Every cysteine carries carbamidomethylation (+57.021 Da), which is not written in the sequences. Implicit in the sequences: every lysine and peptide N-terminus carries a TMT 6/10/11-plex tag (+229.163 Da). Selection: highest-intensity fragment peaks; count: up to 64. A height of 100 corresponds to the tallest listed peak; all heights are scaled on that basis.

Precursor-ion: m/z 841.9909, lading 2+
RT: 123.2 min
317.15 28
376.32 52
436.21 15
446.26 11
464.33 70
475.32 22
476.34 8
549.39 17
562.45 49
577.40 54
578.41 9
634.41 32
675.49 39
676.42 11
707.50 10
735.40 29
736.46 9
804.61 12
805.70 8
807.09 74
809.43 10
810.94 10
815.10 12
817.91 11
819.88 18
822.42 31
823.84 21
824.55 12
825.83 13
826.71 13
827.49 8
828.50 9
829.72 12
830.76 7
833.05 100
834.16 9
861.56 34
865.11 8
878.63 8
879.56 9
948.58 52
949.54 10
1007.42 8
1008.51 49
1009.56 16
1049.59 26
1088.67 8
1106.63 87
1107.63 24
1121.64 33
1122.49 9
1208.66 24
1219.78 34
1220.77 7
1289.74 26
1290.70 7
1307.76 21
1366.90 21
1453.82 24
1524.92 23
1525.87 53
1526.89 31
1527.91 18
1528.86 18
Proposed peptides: {"SFLGTSGELSVK": 0.99}
Formula: C70[13C]8H129N15[15N]2O23 | Calculated mass: 1681.9656 Da | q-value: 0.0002 | Organism: Homo sapiens | Observed mass: 1681.967 Da
Fragment matches:
833.05,prec-H2O++
1106.63,y9
464.33,b2
577.40,b3
376.32,y1
948.58,y7
1008.51,b8
562.45,y3
675.49,y4
1219.78,y10
861.56,y6
1121.64,b9
634.41,b4
822.42,b6
735.40,b5
317.15,b1
1049.59,y8
1289.74,b11-H2O
1107.63,y9 M+1
1208.66,b10
475.32,y2
1366.90,y11
1307.76,b11
549.39,a3
1009.56,b8 M+1
436.21,a2
804.61,y5
446.26,b2-H2O
676.42,y4 M+1
949.54,y7 M+1
707.50,a5
1122.49,b9 M+1
879.56,b7
736.46,b5 M+1
578.41,b3 M+1
1088.67,y9-H2O
805.70,y5 M+1
476.34,y2 M+1
1220.77,y10 M+1

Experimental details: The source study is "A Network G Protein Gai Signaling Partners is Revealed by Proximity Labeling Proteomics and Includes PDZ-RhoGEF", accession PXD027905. Sampled organism(s): Homo sapiens. Protease for the digest: trypsin. Fragmentation: CID; instrument: Orbitrap Fusion. The fragment scans are low resolution (about ±0.5 m/z).